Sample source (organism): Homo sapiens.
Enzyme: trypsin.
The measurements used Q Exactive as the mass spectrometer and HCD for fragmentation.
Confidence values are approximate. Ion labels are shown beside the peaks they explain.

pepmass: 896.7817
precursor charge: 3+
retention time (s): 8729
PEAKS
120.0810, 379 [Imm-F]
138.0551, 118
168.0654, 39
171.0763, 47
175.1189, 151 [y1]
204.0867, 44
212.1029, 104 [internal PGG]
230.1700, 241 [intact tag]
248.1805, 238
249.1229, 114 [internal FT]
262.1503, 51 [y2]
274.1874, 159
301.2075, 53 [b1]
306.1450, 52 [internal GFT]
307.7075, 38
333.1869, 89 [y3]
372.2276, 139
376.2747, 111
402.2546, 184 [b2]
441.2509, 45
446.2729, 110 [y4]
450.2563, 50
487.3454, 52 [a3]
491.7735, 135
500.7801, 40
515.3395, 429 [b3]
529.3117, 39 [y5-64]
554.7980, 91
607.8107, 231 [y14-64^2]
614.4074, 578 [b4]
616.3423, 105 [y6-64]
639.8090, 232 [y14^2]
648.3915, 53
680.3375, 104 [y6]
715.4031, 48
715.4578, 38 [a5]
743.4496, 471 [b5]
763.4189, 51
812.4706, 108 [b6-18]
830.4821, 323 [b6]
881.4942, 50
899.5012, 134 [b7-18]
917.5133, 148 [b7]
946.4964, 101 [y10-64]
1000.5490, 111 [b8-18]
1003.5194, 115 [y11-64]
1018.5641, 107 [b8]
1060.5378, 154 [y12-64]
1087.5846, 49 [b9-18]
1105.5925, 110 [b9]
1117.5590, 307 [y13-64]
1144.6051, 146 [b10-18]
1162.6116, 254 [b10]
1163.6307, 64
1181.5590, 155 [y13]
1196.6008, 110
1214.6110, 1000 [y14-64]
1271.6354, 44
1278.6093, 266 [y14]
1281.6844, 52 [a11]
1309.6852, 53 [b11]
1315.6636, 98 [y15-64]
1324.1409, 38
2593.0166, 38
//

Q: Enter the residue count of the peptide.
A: It contains 26 residues.

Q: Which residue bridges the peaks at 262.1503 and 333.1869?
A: A difference of 71.0366 is observed; it matches alanine (A), residue mass 71.0371.

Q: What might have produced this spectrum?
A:
- (tmt)-ATLVESSTSGFTPGGGGSSVSM(ox)IASR [0.99]